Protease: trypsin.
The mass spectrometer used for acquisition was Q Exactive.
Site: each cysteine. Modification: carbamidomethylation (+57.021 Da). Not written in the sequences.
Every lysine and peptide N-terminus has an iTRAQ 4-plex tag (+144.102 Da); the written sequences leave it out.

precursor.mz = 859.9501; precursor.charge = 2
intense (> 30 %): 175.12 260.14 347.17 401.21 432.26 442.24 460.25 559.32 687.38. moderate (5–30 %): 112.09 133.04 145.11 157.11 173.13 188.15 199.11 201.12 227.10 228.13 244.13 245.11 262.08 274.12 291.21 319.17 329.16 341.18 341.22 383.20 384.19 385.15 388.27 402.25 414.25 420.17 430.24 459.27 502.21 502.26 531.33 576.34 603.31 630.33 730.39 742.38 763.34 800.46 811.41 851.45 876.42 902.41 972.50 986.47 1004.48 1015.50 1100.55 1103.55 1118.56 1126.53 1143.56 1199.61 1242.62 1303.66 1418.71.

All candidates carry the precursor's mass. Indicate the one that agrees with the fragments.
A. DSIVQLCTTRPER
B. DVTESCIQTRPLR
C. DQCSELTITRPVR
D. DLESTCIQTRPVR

A

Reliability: near certain
Labelled peaks:
mz,ion
460.25,b3
347.17,b2
432.26,a3
175.12,y1
260.14,b1
559.32,b4
401.21,y3
687.38,b5
442.24,b3-H2O
730.39,y12 2+
384.19,y3-NH3
1143.56,y9-NH3
1015.50,y8-NH3
228.13,internal VQ
902.41,y7-NH3
1242.62,y10-NH3
319.17,a2
173.13,internal SI-CO
145.11,cleaved tag
329.16,b2-H2O
227.10,internal PE
201.12,internal SI
531.33,a4
112.09,imm(R-NH3)
851.45,precursor-NH3 2+
742.38,y6-NH3
341.22,internal IVQ
800.46,b6
262.08,internal CT
630.33,y10 2+
199.11,internal PE-CO
157.11,y1-H2O
133.04,imm(C(cam))
274.12,internal LC
383.20,y3-H2O